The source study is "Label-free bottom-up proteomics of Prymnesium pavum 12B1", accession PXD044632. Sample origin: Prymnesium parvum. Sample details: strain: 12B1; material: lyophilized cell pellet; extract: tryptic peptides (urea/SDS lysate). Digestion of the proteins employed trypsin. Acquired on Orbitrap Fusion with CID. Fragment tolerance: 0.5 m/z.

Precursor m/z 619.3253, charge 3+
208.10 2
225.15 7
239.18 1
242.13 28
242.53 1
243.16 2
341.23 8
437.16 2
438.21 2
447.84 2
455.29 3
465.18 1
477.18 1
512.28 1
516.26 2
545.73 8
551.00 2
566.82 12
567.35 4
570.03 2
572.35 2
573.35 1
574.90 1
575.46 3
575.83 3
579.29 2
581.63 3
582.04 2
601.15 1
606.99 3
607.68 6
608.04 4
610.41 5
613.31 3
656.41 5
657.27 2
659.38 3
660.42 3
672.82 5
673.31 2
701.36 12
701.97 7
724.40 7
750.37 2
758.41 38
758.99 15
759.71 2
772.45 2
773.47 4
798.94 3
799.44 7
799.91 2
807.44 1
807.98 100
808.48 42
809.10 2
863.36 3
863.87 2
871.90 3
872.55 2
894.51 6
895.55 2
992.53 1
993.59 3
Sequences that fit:
1. IQVNGPDTHPVYQFLK (0.99)
Chemical formula: C86H130N22O24
Precursor error: -4.7 ppm
Share of listed intensity explained: 55%
Bonds covered: 7 of 15
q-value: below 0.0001
Source protein: Glutathione peroxidase (AB1Y20_016404, A0AB34ICM8)
Location: 125-140
Measured neutral mass: 1854.954 Da
Interpreted peaks: 807.98 is y14++, 758.41 is y13++, 242.13 is b2, 701.36 is y12++, 566.82 is y9++, 341.23 is b3, 724.40 is b7, 225.15 is b2-NH3, 894.51 is y7, 672.82 is y11++, 871.90 is y15++, 455.29 is b4, 437.16 is b4-H2O, 895.55 is y7 13C